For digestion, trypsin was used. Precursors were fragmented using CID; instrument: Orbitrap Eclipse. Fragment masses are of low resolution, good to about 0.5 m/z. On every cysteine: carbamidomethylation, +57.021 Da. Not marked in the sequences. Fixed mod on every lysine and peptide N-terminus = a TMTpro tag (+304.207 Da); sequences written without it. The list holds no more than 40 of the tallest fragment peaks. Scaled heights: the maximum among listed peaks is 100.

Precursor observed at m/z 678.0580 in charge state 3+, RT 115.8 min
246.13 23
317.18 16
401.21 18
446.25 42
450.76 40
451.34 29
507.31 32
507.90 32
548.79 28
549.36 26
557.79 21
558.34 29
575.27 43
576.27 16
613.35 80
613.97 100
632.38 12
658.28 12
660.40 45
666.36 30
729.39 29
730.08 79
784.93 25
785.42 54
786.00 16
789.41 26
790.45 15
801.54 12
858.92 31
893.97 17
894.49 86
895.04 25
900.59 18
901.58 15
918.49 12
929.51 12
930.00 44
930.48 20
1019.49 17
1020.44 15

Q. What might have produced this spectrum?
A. {"NLVVAVLTELTEEAAR": 0.99}

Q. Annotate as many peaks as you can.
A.
y2 246.13
y3 317.18
b5++ 401.21
y4 446.25
b6++ or y8-H2O++ 450.76
b8++ or y10-H2O++ 557.79
y5 575.27
y5 isotope 576.27
b3-H2O or b9-H2O++ 613.35
y6-H2O 658.28
b11++ 729.39
b12-H2O++ 784.93
y7 789.41
y7 isotope 790.45
b5 801.54
b13++ 858.92
b14++ 894.49
b6 900.59
y8 918.49
b15++ 930.00
y9 1019.49

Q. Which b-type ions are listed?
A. b5, b6, b11, b13, b14 and b15.